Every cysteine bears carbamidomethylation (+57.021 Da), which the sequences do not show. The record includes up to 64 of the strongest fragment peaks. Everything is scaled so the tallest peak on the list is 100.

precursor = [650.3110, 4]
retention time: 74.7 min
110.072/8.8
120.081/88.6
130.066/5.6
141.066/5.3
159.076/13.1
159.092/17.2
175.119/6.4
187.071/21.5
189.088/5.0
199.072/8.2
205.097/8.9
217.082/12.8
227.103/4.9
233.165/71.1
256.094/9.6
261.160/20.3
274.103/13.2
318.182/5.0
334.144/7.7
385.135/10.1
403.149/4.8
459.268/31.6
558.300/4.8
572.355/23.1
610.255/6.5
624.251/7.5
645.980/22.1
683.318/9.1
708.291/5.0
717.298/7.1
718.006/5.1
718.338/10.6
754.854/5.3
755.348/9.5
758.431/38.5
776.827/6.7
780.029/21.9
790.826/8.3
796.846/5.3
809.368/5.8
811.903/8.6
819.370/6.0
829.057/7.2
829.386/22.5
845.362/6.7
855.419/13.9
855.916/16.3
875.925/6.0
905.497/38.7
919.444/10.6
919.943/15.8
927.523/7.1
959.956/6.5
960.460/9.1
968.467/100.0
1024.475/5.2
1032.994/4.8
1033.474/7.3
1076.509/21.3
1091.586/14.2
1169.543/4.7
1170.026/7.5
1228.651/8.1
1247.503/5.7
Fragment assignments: {"Imm-H": 110.072, "Imm-F": 120.081, "int(GE-CO)": 159.076, "Imm-W": 159.092, "y1": 175.119, "int(GE)": 187.071, "int(ES-CO)": 189.088, "int(ES-H2O)": 199.072, "int(FG)": 205.097, "int(ES)": 217.082, "int(EP)": 227.103, "a2": 233.165, "int(GES-H2O)": 256.094, "b2": 261.160, "int(GES)": 274.103, "b3": 318.182, "int(GESE)": 403.149, "y4": 459.268, "y5": 572.355, "y15+++": 645.980, "y17+++": 718.006, "y17+++ isotope": 718.338, "y6": 758.431, "y19+++": 780.029, "y12++": 811.903, "y20+++": 829.057, "y13++": 855.419, "y13++ isotope": 855.916, "y7": 905.497, "y14++": 919.943, "y15-NH3++": 959.956, "y15-NH3++ isotope": 960.460, "y15++": 968.467, "y16-NH3++": 1024.475, "y16++": 1032.994, "y17++": 1076.509, "y8": 1091.586, "y19++": 1169.543, "y9": 1228.651}
Call: IFGESEPESHEQHWFWIGLNR
Conf.: 0.99
Protein match: C-type mannose receptor 2 (Mrc2, Q64449)
Species: Mus musculus
Neutral mass: 2597.215 Da
Residues whose order the peaks leave open: H10-Q12, G18-N20

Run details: Species of origin: Mus musculus. The sample: material: primary myoblasts; genotype: floxed control (Tnf flox); time: 2 days differentiation; extract: nuclear protein fraction. The protease here was trypsin. Data were collected with HCD fragmentation on Orbitrap Exploris 480.